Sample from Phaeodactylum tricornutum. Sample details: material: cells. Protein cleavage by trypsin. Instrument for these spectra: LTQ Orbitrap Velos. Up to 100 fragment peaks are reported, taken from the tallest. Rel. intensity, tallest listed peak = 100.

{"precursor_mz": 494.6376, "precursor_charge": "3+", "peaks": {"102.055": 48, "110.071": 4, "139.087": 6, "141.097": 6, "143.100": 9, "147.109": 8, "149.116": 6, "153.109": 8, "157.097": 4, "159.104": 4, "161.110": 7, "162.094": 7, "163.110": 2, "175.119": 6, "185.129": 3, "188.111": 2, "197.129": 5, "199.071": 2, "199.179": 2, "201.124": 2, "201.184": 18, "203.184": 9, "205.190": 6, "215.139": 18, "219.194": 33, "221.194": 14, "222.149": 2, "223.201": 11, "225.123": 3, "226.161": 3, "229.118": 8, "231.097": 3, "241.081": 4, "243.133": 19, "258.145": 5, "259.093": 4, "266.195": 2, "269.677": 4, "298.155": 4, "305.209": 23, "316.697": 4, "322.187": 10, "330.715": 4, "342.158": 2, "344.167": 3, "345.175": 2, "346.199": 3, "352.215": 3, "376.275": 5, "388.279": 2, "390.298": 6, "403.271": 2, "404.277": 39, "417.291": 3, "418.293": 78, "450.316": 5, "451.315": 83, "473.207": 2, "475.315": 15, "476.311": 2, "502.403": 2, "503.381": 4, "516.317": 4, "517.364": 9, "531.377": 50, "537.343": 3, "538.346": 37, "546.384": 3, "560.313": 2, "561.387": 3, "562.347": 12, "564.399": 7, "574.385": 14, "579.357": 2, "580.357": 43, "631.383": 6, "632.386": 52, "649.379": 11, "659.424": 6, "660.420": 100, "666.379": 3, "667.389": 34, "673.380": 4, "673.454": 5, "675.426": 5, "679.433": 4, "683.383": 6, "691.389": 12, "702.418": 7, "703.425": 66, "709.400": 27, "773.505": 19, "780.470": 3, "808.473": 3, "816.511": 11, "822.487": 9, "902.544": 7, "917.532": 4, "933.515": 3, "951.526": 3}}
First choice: (+304.21)-LIELEEK(+304.21) (0.99)
Modifications: an iTRAQ 8-plex tag on the N-terminus and an iTRAQ 8-plex tag on K7; Monoisotopic mass: 1480.8962 Da; Precursor mass error: -3.5 ppm; Backbone bonds with an ion: 6 of 6; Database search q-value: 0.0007; Protein match: Uncharacterized protein (PHATRDRAFT_47860, B7G560); Taxon: Phaeodactylum tricornutum; Order not shown by the fragments: none
Annotated peaks:
y1+: 451.32
y1++: 226.16
y2+: 580.36
y3+: 709.40
y4+: 822.49
y5+: 951.53
b1+: 418.29
b2+: 531.38
b3+: 660.42
b4+: 773.51
b5+: 902.54
y2-H2O+: 562.35
y3-H2O+: 691.39
y3-H2O++: 346.20
y5-H2O+: 933.52
a1+: 390.30
a2+: 503.38
immonium E: 102.06
intact tag: 305.21